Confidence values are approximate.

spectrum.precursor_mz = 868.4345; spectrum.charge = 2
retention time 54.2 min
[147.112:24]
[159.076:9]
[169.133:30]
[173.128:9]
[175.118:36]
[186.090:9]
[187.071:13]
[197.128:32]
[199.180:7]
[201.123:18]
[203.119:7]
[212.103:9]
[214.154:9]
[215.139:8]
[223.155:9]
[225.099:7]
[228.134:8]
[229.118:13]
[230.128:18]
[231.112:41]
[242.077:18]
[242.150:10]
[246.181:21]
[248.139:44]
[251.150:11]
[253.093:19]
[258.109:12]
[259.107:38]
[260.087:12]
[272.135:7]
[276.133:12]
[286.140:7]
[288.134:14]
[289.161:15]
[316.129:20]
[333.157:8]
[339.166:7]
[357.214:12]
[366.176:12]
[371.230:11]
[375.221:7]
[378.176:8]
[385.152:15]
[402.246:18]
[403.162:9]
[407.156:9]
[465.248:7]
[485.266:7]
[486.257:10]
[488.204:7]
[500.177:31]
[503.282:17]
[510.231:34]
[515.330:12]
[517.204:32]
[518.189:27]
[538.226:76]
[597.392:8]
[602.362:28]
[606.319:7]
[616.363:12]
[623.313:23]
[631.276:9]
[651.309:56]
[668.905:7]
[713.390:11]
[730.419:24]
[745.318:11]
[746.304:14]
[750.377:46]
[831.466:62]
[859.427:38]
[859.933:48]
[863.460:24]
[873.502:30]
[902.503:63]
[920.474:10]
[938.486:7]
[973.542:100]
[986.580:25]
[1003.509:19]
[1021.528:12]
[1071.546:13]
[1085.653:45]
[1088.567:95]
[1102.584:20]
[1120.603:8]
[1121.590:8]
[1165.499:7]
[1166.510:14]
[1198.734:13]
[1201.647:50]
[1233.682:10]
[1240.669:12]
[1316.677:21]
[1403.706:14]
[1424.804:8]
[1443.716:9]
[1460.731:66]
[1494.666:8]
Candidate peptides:
1. QFGSDLDAATQSLLNR - confident
Modifications: none; Elemental formula: C73H118N22O27; Calculated monoisotopic mass: 1734.8537 Da; Precursor mass error: +0.4 ppm; Precursor neutral mass: 1734.854 Da; Peptide ends: one end was not made by the enzyme; Order taken from the database: Q1-F2
Interpreted peaks: 973.542 y9, 1088.567 y10, 1460.731 y14, 902.503 y8, 831.466 y7, 1201.647 y11, 859.933 prec-18^2 M+1, 248.139 a2, 859.427 prec-18^2, 259.107 b2-17, 175.118 y1, 517.204 b5-18, 602.362 y5, 518.189 b5-17, 730.419 y6, 1316.677 y12, 316.129 b3-17, 242.077 internal-GSD-18, 201.123 internal-SL, 402.246 y3, 289.161 y2, 746.304 b7-17, 1403.706 y13, 1071.546 y10-17, 229.118 internal-DL, 187.071 internal-DA, 258.109 internal-DAA, 515.330 y4, 260.087 internal-GSD, 276.133 b2, 745.318 b7-18, 713.390 y6-17, 173.128 internal-SL-28, 159.076 internal-DA-28, 407.156 internal-FGSD, 403.162 b4-17, 1443.716 y14-17, 631.276 b6-17, 228.134 internal-LN, 333.157 b3, 272.135 y2-17

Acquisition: For digestion, trypsin was used. Measurements were performed with Orbitrap Fusion Lumos as the instrument.